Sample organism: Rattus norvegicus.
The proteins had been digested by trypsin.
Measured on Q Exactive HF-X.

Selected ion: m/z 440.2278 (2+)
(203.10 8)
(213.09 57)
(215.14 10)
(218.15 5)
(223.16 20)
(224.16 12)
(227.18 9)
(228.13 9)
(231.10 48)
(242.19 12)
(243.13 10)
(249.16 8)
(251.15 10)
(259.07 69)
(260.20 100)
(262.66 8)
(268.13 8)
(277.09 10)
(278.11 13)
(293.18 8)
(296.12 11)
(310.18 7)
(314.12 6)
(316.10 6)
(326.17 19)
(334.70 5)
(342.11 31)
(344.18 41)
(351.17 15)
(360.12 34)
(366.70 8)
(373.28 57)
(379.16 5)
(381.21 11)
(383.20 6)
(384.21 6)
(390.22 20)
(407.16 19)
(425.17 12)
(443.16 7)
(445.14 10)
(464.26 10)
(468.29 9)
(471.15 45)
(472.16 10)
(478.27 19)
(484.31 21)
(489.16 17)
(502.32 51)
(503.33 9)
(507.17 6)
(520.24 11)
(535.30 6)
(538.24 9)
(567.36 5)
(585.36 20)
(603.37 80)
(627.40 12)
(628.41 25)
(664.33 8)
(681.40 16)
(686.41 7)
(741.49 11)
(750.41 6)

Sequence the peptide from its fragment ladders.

The neutral mass calculated from the precursor m/z 440.2278 and charge 2+ is 878.441 Da.

From a start of water plus a proton (19.018), the y ions read from the C-terminal end:
y2 260.20: +241.18 = a gap that fits K + L/I (order open)
y3 373.28: +113.08 = L/I
y4 502.32: +129.04 = E
y5 603.37: +101.05 = T
y6 750.41: +147.04 = M(+15.99)
Delta (MH+ - last y): 129.04 = E

The b ions, taken from the N-terminus, build up from a proton (1.007):
b2 277.09: +276.08 = a gap that fits E + M(+15.99) (order open)
b4 507.17: +230.08 = a gap that fits E + T (order open)
Remainder from the last b ion to MH+ minus water: 354.27 = a gap of unknown composition

These singly charged ions give only part of the sequence: EM(+15.99)TEL[gap 241.18]. L = Leu or Ile.

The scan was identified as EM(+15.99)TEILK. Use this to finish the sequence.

The gap of 241.18 is LK, calculated 241.179.
Whole peptide: calculated 878.442 Da, measured 878.441.

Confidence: confident
Annotated peaks: 260.20 = y2 | 603.37 = y5 | 259.07 = b2-H2O | 373.28 = y3 | 502.32 = y4 | 344.18 = internal TEI | 360.12 = b3-H2O | 484.31 = y4-H2O | 585.36 = y5-H2O | 326.17 = internal TEI-H2O | 489.16 = b4-H2O | 277.09 = b2 | 366.70 = y6-H2O²⁺ | 293.18 = y5-H2O²⁺ | 686.41 = y6-CH4SO | 507.17 = b4 | 750.41 = y6